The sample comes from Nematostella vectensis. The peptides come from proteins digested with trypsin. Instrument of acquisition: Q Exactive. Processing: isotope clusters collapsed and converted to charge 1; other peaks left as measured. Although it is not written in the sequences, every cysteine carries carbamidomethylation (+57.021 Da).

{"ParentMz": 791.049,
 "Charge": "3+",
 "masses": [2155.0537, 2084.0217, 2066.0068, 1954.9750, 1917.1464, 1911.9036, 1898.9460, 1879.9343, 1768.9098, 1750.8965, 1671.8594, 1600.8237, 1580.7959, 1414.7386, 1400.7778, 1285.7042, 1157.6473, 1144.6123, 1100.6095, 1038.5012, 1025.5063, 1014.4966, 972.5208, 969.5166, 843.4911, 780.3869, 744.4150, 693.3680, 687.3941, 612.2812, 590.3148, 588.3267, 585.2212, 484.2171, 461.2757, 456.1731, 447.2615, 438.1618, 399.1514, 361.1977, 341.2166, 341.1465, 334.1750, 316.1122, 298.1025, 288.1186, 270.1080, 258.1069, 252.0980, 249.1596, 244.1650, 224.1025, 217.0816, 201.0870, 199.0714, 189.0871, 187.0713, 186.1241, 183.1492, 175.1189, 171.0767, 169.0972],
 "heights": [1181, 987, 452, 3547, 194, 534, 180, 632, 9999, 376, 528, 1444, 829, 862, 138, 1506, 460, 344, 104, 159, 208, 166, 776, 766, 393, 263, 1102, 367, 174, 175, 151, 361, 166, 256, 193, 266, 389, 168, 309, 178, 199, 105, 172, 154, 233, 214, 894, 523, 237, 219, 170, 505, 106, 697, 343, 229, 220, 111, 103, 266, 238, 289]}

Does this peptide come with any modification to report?
No modification to report.

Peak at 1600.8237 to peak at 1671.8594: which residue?
A difference of 71.0357 is observed; it matches alanine (A), residue mass 71.0371.

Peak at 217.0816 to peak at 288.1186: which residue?
Spacing 71.0370 -> alanine (A), residue mass 71.0371.

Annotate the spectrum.
1768.9098: y16; 1954.9750: y18; 1285.7042: y12; 1600.8237: y14; 2155.0537: y20; 744.4150: y6; 2084.0217: y19; 270.1080: b3-H2O; 1414.7386: y13; 972.5208: y8; 201.0870: internal AE; 1879.9343: y17-H2O; 1671.8594: y15; 258.1069: internal AEG; 1157.6473: y10; 2066.0068: y19-H2O; 843.4911: y7; 1750.8965: y16-H2O; 588.3267: y4; 199.0714: b2-H2O; 399.1514: b4-H2O; 169.0972: internal PA; 175.1189: y1; 456.1731: b5-H2O; 484.2171: internal EPAW; 298.1025: internal EGE-H2O; 189.0871: a2; 187.0713: internal EG; 288.1186: b3; 361.1977: y2; 612.2812: internal PAWEGA; 687.3941: y5; 316.1122: internal EGE; 186.1241: internal GK; 217.0816: b2

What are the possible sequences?
ESAEGEPAWEGAGKEVGVQVWR
Posterior probability: 0.99
Runners-up: none found

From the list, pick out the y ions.
y1, y2, y4, y5, y6, y7, y8, y10, y12, y13, y14, y15, y16, y18, y19 and y20.

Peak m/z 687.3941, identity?
That peak, m/z 687.3941, is y5: the last 5 residues (VQVWR), charge 1+.